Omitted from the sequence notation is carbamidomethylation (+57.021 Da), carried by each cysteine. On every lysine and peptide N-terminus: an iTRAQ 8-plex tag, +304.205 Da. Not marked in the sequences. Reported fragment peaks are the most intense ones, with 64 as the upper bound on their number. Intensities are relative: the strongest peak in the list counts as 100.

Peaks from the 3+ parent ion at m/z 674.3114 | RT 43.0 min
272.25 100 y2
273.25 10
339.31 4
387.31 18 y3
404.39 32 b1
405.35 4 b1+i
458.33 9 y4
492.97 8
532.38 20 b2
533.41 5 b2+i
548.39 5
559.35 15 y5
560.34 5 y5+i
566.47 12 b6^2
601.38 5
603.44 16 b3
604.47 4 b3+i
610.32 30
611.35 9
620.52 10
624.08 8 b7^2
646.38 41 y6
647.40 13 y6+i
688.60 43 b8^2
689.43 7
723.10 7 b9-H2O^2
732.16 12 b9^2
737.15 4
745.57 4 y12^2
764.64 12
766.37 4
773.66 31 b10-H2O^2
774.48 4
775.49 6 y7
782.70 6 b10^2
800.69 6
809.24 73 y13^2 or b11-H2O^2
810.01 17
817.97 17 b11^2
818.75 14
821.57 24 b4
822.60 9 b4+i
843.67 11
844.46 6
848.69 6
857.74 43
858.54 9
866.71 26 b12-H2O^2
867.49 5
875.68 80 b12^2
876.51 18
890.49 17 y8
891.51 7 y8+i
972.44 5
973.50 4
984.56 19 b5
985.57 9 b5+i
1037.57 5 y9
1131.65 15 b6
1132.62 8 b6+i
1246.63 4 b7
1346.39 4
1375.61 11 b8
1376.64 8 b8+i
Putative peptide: VQAW[Dioxidation]YM[Oxidation]DESTADPR
Estimated probability: 0.90
Modified residues: dioxidation on W4 and oxidation on M6 | Error: -1.3 ppm | Intensity explained: 74% | From protein: Acireductone dioxygenase (Adi1, Q562C9) | Residues: 2-15 | Neutral mass: 2019.912 Da | Order not shown by the fragments: P13-R14

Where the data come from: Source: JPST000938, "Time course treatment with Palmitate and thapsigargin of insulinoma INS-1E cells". Taxonomy: Rattus rattus. The sample: material: INS-1E insulinoma cells; strain: INS-1E. enzyme=trypsin. Spectra from LTQ Orbitrap Velos, fragmentation method CID. Fragment m/z values are accurate only to about 0.5.